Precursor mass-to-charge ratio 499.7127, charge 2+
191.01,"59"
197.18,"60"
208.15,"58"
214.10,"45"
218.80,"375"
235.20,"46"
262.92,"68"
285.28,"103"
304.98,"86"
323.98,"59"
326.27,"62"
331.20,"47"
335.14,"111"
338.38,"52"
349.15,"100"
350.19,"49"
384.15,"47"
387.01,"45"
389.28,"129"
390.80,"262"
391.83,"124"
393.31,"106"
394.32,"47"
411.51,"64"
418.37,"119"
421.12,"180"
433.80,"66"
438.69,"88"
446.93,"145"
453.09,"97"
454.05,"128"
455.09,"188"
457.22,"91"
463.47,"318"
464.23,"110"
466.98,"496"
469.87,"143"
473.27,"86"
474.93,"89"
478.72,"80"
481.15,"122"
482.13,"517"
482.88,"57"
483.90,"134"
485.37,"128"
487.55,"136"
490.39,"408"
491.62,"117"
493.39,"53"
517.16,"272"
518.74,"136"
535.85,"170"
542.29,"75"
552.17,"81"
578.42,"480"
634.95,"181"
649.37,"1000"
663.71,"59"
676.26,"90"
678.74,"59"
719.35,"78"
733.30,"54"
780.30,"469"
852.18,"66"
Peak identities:
mz,ion
335.14,y2 +C[+57.0215]R
463.47,y3 +Q
578.42,y4 +D
649.37,y5 +A
780.30,y6 +M
390.80,y6^2
421.12,b4
191.01,a2
490.39,parent-H2O^2
Match: AFMADQC[+57.0215]R [firm, 99%]
Error: -0.1 ppm
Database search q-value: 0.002
Species: Trichococcus patagoniensis
Observed mass: 997.411 Da
Residues whose order the peaks leave open: A1-F2, C7-R8

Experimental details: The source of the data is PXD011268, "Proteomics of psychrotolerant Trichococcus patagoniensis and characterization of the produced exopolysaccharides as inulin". The analysed material came from Trichococcus patagoniensis. Recorded for this sample: strain: DSM 18806T; material: cells; treatment: growth at 30 °C; extract: French press lysate, in-gel tryptic digest; fraction: gel slice c. Proteolysis: trypsin. These are CID spectra acquired on LTQ Orbitrap. Fragment tolerance: 0.5 m/z.